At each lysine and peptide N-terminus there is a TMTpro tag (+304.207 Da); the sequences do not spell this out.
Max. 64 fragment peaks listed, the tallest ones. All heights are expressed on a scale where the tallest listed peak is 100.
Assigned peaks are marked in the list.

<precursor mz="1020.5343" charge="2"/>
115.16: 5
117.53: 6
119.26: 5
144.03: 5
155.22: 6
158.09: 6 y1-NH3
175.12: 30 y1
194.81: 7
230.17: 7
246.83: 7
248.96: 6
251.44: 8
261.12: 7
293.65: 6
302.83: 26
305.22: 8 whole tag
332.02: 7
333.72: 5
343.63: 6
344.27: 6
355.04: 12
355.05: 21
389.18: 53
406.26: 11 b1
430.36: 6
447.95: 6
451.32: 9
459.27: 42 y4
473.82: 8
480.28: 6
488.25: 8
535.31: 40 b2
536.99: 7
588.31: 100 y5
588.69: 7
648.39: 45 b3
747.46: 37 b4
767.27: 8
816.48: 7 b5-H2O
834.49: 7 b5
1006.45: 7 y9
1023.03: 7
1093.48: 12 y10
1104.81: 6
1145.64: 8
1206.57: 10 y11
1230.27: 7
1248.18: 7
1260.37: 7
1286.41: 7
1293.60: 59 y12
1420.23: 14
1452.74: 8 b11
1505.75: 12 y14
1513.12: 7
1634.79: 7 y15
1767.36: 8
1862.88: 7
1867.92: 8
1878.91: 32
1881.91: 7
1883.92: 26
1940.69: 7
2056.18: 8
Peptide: TELVSISSSEDEGNLR
Posterior probability: 99%
Other possibilities: n/a
PTMs: only the fixed ones
Calculated monoisotopic mass: 2039.0343 Da
Intensity explained: 50%
Backbone bonds with an ion: 10 of 15
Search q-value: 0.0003
Taxon: Mus musculus
Residues the ladder does not order: S8-D11, G13-L15

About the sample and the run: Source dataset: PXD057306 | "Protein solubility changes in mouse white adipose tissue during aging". Organism: Mus musculus. Experimental condition: run type: fraction series; material: white adipose tissue; fraction: basic pH reverse phase fraction 19. The peptides result from digestion with trypsin. Data were collected with HCD fragmentation on Q Exactive HF.